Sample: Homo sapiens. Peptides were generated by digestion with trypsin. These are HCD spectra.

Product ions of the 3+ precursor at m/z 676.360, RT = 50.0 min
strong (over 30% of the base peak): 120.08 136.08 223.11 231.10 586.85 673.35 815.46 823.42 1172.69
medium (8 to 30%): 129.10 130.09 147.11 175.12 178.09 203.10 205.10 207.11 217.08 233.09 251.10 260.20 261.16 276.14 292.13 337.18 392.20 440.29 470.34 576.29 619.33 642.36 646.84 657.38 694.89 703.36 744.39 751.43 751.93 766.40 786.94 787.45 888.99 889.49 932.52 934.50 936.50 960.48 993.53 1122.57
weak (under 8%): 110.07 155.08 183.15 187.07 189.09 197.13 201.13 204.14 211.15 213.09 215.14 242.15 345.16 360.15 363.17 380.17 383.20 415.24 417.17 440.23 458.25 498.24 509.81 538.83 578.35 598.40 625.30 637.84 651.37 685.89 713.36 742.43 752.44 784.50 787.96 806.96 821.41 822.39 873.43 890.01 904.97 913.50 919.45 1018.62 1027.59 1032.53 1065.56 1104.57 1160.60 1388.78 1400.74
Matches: {"YSFGALSQ[Deamidated]PGPHSVQPLLK": "highly likely, 90%"}
Modified residues: deamidation on Q8; Molecular formula: C94H143N23O27; Calculated mass: 2026.0524 Da; Bonds covered: 14 of 18; Observed mass: 2026.058 Da; Residues the ladder does not order: P9-G10, P11-H12, S13-V14, P16-L17
Ions assigned:
y1 +K: 147.11
y2 +L: 260.20
y4 +PL: 470.34
y5 +Q: 598.40
y7 +SV: 784.50
y9 +PH: 1018.62
y9^2: 509.81
y11 +PG: 1172.69
y11^2: 586.85
y12^2 +Q[Deamidated]: 651.37
y13 +S: 1388.78
y13^2: 694.89
y14^2 +L: 751.43
y15^2 +A: 786.94
y16^2 +G: 815.46
y17^2 +F: 888.99
y18^2 +S: 932.52
b2 +YS: 251.10
y1-H2O: 129.10
y1-NH3: 130.09
y12-H2O^2: 642.36
y13-H2O^2: 685.89
y14-H2O^2: 742.43
b2-H2O: 233.09
b3-H2O: 380.17
a2: 223.11
int. PG: 155.08
int. PL-CO: 183.15
int. SQ[Deamidated]-CO: 189.09
int. LS: 201.13
int. FG: 205.10
int. PL: 211.15
int. SQ[Deamidated]: 217.08
int. GAL: 242.15
int. FGA: 276.14
int. SFG: 292.13
int. SFGA: 363.17
imm(H): 110.07
imm(F): 120.08
imm(Y): 136.08
y14^2 13C: 751.93
y15^2 13C: 787.45
y17^2 13C: 889.49